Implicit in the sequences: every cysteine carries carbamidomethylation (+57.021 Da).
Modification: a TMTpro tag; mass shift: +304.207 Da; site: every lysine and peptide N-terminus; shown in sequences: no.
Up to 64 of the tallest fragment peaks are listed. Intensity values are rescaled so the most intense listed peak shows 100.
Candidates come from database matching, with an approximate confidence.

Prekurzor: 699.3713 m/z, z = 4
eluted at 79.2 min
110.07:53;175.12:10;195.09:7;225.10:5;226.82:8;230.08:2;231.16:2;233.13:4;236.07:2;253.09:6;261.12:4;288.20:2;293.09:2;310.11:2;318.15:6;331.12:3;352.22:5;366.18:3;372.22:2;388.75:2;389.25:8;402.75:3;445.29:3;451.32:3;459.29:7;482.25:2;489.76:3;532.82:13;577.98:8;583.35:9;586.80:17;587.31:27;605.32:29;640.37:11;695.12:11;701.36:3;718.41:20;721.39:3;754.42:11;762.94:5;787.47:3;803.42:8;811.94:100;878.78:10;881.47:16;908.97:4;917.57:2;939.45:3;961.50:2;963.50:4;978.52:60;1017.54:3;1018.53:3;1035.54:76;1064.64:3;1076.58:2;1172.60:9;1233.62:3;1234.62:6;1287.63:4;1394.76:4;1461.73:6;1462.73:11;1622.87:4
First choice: RIETLFTNDLDHGPYISETLR
Reliability: very high, 99%
PTMs: only the fixed ones | Elemental formula: C118[13C]7H197N31[15N]2O39 | Mass error: -2.2 ppm | Intensity explained: 87% | Bond coverage: 18 of 20 | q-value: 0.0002 | Measured neutral mass: 2793.456 Da | Order taken from the database: I2-E3, S17-E18
Peak annotations: y1 +R 175.12, y2 +L 288.20, y3 +T 389.25, y5 +SE 605.32, y6 +I 718.41, y7 +Y 881.47, y8 +P 978.52, y8++ 489.76, y9 +G 1035.54, y10 +H 1172.60, y10++ 586.80, y11 +D 1287.63, y16++ 939.45, b1++ +R 231.16, b3++ +IE 352.22, b4++ +T 402.75, b5 +L 917.57, b5++ 459.29, b6 +F 1064.64, b6++ 532.82, b7++ +T 583.35, b8++ +N 640.37, b9 +D 1394.76, b10++ +L 754.42, b11 +D 1622.87, b11++ 811.94, b12+++ +H 587.31, b13++ +G 908.97, y3-NH3 372.22, y9-H2O 1017.54, y9-NH3 1018.53, b4-NH3 787.47, b11-NH3++ 803.42, precursor-NH3++++ 695.12, internal-HG 195.09, internal-DH-CO 225.10, internal-ND 230.08, internal-PY-CO 233.13, internal-DH 253.09, internal-PY 261.12, internal-DHG 310.11, internal-GPY 318.15, internal-TND 331.12, internal-LDH 366.18, imm(H) 110.07

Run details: Proteins were subjected to digestion with trypsin. Spectra from Orbitrap Fusion Lumos.